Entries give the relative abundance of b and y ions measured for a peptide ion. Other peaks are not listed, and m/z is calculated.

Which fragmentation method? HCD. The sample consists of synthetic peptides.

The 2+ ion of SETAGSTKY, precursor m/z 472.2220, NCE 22
    182.081 [84] <y1>
    217.082 [66] <b2>
    310.176 [5] <y2>
    318.130 [19] <b3>
    364.185 [14] <y7²⁺>
    381.685 [7] <b8²⁺>
    389.167 [3] <b4>
    411.224 [3] <y3>
    428.706 [2] <y8²⁺>
    498.256 [5] <y4>
    555.277 [43] <y5>
    626.314 [33] <y6>
    634.268 [3] <b7>
    727.362 [100] <y7>
    762.363 [11] <b8>
    856.405 [2] <y8>

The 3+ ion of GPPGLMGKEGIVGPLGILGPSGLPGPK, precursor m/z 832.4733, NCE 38
    147.113 [3] <y1>
    155.081 [24] <b2>
    244.166 [20] <y2>
    252.134 [5] <b3>
    301.187 [15] <y3>
    309.156 [4] <b4>
    376.719 [3] <y8²⁺>
    398.240 [100] <y4>
    422.240 [6] <b5>
    511.324 [3] <y5>
    553.280 [5] <b6>
    568.345 [5] <y6>
    597.321 [1] <b13²⁺>
    610.302 [2] <b7>
    655.377 [5] <y7>
    738.397 [2] <b8>
    752.430 [13] <y8>
    809.452 [27] <y9>
    867.439 [2] <b9>
    922.536 [13] <y10>
    924.461 [3] <b10>
    1035.620 [1] <y11>
    1037.545 [4] <b11>
    1092.641 [5] <y12>
    1136.613 [4] <b12>
    1193.635 [4] <b13>
    1205.725 [1] <y13>
    1302.778 [1] <y14>
    1359.799 [1] <y15>
    1460.793 [1] <b16>

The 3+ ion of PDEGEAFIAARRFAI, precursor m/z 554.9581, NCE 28
    132.102 [1] <y1>
    203.139 [1] <y2>
    213.087 [21] <b2>
    342.130 [8] <b3>
    399.151 [1] <b4>
    402.746 [1] <y7²⁺>
    459.288 [1] <y8²⁺>
    506.309 [1] <y4>
    528.194 [1] <b5>
    532.822 [3] <y9²⁺>
    568.340 [11] <y10²⁺>
    599.231 [1] <b6>
    632.862 [6] <y11²⁺>
    657.333 [1] <b12²⁺>
    661.372 [34] <y12²⁺>
    725.894 [66] <y13²⁺>
    746.299 [1] <b7>
    783.407 [100] <y14²⁺>
    804.484 [1] <y7>

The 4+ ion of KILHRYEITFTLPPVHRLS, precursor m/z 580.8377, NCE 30
    106.050 [19] <y1>
    110.071 [12] <imm H>
    219.134 [5] <y2>
    242.186 [6] <b2>
    256.651 [3] <y4²⁺>
    354.711 [14] <y6²⁺>
    375.235 [3] <y3>
    403.238 [100] <y7²⁺>
    468.266 [2] <b11³⁺>
    470.772 [2] <b7²⁺>
    512.294 [11] <y4>
    527.314 [9] <b8²⁺>
    577.838 [9] <b9²⁺>
    611.362 [3] <y5>
    651.372 [20] <b10²⁺>
    701.896 [40] <b11²⁺>
    708.415 [44] <y6>
    755.425 [4] <y13²⁺>
    758.438 [24] <b12²⁺>
    805.468 [31] <y7>
    806.964 [4] <b13²⁺>

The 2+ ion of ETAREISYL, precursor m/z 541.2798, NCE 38
    132.102 [74] <y1>
    231.098 [4] <b2>
    294.143 [2] <b5²⁺>
    295.165 [39] <y2>
    382.197 [2] <y3>
    458.236 [19] <b4>
    587.278 [42] <b5>
    700.362 [28] <b6>
    780.425 [3] <y6>
    787.394 [100] <b7>
    851.462 [19] <y7>
    950.458 [27] <b8>
    952.510 [6] <y8>

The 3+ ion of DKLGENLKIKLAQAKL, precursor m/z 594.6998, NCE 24
    132.102 [17] <y1>
    244.129 [28] <b2>
    260.197 [11] <y2>
    331.234 [4] <y3>
    357.213 [17] <b3>
    386.258 [4] <y7²⁺>
    506.295 [5] <b9²⁺>
    530.330 [7] <y5>
    543.277 [2] <b5>
    570.343 [13] <b10²⁺>
    620.411 [4] <y11²⁺>
    626.885 [4] <b11²⁺>
    643.414 [8] <y6>
    684.932 [5] <y12²⁺>
    713.443 [71] <y13²⁺>
    726.433 [6] <b13²⁺>
    761.951 [17] <b14²⁺>
    769.985 [100] <y14²⁺>
    771.509 [5] <y7>
    884.593 [4] <y8>